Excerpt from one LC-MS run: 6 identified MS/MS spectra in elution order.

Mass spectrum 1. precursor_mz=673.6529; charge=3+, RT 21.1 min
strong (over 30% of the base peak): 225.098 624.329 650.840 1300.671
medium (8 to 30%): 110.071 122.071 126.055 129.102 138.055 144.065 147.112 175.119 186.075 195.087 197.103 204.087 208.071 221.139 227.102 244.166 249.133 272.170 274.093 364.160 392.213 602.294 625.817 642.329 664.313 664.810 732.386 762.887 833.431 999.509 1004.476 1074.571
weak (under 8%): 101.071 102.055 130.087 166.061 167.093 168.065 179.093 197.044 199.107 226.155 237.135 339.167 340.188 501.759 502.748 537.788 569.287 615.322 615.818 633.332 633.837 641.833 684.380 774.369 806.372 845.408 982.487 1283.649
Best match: SHPELQTPKDSTGK with O-linked sugar of composition HexNAc1NeuAc1 (+494.175 Da); the site is not settled (highly likely)
Peak assignments: b2+ (225.098); y12++ (650.840); y12+ (1300.671); HexNAc-H2O oxonium (186.075); y1-H2O+ (129.102); HexNAc fragment oxonium (144.065); HexNAc oxonium (204.087); H immonium (110.071); Y0++ (762.887); HexNAc fragment oxonium (138.055); y7+ (732.386); NeuAc-H2O oxonium (274.093); a2+ (197.103); y1+ (147.112); int. PE (227.102); y10+ (1074.571); y12-NH3++ (642.329); int. HPE (364.160); y8+ (833.431); y4+ (392.213); y1-NH3+ (130.087); y12-H2O++ (641.833); HexNAc-2H2O oxonium (168.065); Q immonium (101.071); int. PELQT (569.287); int. PK (226.155); E immonium (102.055); int. PEL (340.188); int. TP (199.107); y12-NH3+ (1283.649); y10++ (537.788)

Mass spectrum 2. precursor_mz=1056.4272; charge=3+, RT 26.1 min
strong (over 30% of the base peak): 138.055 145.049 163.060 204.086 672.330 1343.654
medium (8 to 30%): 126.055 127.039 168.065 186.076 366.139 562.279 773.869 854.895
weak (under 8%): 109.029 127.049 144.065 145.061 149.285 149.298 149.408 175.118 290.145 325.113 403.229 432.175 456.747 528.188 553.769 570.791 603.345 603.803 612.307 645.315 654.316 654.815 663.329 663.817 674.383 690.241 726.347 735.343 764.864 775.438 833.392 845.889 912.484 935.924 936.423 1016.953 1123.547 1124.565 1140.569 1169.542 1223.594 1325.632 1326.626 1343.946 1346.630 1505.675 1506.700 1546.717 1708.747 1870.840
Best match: NN(HexNAc2Hex10)HTASILDR (highly likely)
Elemental formula: C122H203N19O77; Monoisotopic mass: 3166.2553 Da; Stretches of unproven order: H3-T4, S6-I7
Peak assignments: Y1++ (672.330); HexNAc oxonium (204.086); Y1+ (1343.654); HexNAc fragment oxonium (138.055); HexNAc-2H2O oxonium (168.065); Y2++ (773.869); HexHexNAc oxonium (366.139); HexNAc-H2O oxonium (186.076); Y3++ (854.895); Y4++ M+1 (936.423); Y0++ (570.791); Y0+ (1140.569); Y4++ (935.924); y8+ (912.484); Hex2HexNAc oxonium (528.188); y1+ (175.118); y6+ (674.383); HexNAc fragment oxonium (144.065); Y2+ (1546.717); y5+ (603.345); y3+ (403.229); y8++ (456.747); Y5++ (1016.953); Y4+ (1870.840); y2+ (290.145)

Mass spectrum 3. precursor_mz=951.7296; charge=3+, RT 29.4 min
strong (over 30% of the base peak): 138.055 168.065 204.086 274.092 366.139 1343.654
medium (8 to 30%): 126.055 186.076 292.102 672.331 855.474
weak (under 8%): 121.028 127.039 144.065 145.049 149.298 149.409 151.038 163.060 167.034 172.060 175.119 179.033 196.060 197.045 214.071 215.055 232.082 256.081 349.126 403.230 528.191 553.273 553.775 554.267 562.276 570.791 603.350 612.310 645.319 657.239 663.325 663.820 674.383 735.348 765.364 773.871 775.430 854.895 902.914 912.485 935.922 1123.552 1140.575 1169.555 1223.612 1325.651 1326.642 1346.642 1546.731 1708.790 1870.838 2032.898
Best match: NN(HexNAc3Hex5NeuAc1)HTASILDR at M+2 (highly likely)
Elemental formula: C111H183N21O65; Monoisotopic mass: 2850.1660 Da; Stretches of unproven order: S6-I7, L8-D9
Peak assignments: HexNAc oxonium (204.086); HexNAc fragment oxonium (138.055); HexNAc-2H2O oxonium (168.065); Y1+ (1343.654); NeuAc-H2O oxonium (274.092); HexHexNAc oxonium (366.139); HexNAc-H2O oxonium (186.076); Y1++ (672.331); NeuAc oxonium (292.102); Y2++ (773.871); Y0+ (1140.575); Y2+ (1546.731); HexNAc fragment oxonium (144.065); y1+ (175.119); Y3++ (854.895); Y0++ (570.791); y8+ (912.485); Hex2HexNAc oxonium (528.191); y7+ (775.430); Y4++ (935.922); Y3+ (1708.790); y6+ (674.383); Y4+ (1870.838); y5+ (603.350); Y5+ (2032.898); y3+ (403.230); HexHexNAcNeuAc oxonium (657.239); b3-NH3+ (349.126)

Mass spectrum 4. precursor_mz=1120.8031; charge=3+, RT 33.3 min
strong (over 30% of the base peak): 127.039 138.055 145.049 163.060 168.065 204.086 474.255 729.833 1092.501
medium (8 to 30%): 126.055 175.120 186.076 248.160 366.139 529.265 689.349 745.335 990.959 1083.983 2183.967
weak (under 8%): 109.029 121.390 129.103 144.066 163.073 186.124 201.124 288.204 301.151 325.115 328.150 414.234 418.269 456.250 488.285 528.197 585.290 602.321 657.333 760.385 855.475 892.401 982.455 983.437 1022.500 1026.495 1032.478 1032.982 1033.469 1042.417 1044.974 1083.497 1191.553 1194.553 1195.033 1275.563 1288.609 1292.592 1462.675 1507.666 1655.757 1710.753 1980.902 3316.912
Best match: GKDLDTDFTNN(HexNAc2Hex6)ASQPETK at M+1 (highly likely)
Elemental formula: C134H215N25O74; Monoisotopic mass: 3358.3829 Da; Stretches of unproven order: G1-K2, T6-D7, T9-N11, P15-E16, T17-K18
Peak assignments: HexNAc oxonium (204.086); HexNAc fragment oxonium (138.055); Y1++ (1092.501); y4+ (474.255); HexNAc-2H2O oxonium (168.065); HexNAc-H2O oxonium (186.076); Y0++ (990.959); HexHexNAc oxonium (366.139); y2+ (248.160); b7+ (745.335); b5+ (529.265); y6+ (689.349); y1-H2O+ (129.103); Y0+ (1980.902); b14+ (1507.666); y5+ (602.321); y7+ (760.385); b12-NH3+ (1275.563); HexNAc fragment oxonium (144.066); b3+ (301.151); b4+ (414.234); y5-NH3+ (585.290); int. PET (328.150); b8+ (892.401); b2+ (186.124); Hex2HexNAc oxonium (528.197); y4-H2O+ (456.250)

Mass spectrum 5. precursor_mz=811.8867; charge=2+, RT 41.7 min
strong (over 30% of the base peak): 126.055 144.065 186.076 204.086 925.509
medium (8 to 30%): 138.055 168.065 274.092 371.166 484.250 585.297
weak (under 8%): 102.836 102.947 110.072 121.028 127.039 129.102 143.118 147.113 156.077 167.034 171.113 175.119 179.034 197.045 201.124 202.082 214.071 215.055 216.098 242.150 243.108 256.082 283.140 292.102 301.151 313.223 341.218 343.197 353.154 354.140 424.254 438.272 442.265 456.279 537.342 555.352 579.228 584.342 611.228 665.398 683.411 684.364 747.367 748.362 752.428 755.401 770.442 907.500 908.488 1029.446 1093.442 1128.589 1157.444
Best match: AVAVTLQSH and O-linked sugar of composition HexNAc2NeuAc1 (+697.254 Da), position not fixed by the fragments (highly likely)
Peak assignments: Y0+ (925.509); HexNAc oxonium (204.086); HexNAc-H2O oxonium (186.076); HexNAc fragment oxonium (144.065); HexNAc fragment oxonium (138.055); NeuAc-H2O oxonium (274.092); HexNAc-2H2O oxonium (168.065); y5+ (585.297); y3+ (371.166); y4+ (484.250); Y1+ (1128.589); b6-H2O+ (537.342); y7+ (755.401); b6+ (555.352); b5+ (442.265); b8+ (770.442); y6+ (684.364); b3+ (242.150); y3-NH3+ (354.140); y2+ (243.108); NeuAc oxonium (292.102); y1+ (156.077); y3-H2O+ (353.154); int. TLQ (343.197); b7+ (683.411); b4+ (341.218); b5-H2O+ (424.254); int. VT (201.124); a2+ (143.118); b8-H2O+ (752.428); H immonium (110.072); b7-H2O+ (665.398); int. QS (216.098); b2+ (171.113); a4+ (313.223)

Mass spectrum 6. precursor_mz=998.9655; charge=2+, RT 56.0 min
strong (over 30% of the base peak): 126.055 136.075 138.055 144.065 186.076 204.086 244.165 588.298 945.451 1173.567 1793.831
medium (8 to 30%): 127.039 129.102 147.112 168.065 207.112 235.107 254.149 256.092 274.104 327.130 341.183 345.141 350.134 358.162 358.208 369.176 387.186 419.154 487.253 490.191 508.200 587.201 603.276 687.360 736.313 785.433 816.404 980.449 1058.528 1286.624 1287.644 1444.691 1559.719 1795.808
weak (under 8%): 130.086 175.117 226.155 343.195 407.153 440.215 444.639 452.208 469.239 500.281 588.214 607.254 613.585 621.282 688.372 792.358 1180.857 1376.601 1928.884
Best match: YADGTIDIEEVTENPK + O-linked sugar of composition HexNAc1 (+203.079 Da) (site open) (highly likely)
Peak assignments: HexNAc-H2O oxonium (186.076); HexNAc oxonium (204.086); HexNAc fragment oxonium (138.055); y10+ (1173.567); HexNAc fragment oxonium (144.065); y8+ (945.451); Y immonium (136.075); y5+ (588.298); y2+ (244.165); Y0+ (1793.831); a2+ (207.112); HexNAc-2H2O oxonium (168.065); b5-H2O+ (490.191); y7+ (816.404); y9+ (1058.528); y11+ (1286.624); y3+ (358.208); b2+ (235.107); y6+ (687.360); y1-H2O+ (129.102); y14+ (1559.719); b3+ (350.134); int. DGT-H2O (256.092); y13+ (1444.691); y1+ (147.112); y3-NH3+ (341.183); int. TEN-H2O (327.130); b6-H2O+ (603.276); b7+ (736.313); y4+ (487.253); int. DGT (274.104); b5+ (508.200); int. DIE (358.162); int. TEN (345.141); int. DGTI (387.186); y2-H2O+ (226.155); y1-NH3+ (130.086); b4+ (407.153); y4-H2O+ (469.239); b6+ (621.282)

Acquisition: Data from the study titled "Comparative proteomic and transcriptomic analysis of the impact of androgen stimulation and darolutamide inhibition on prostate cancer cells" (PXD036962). The sample was obtained from Homo sapiens. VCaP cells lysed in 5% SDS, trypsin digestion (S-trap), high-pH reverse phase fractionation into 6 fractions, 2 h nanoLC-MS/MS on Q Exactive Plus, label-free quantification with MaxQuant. Experimental condition: strain: VCaP; material: prostate cancer cell line. The protein sample was treated with trypsin for digestion. How were the spectra acquired? On Q Exactive Plus, using HCD.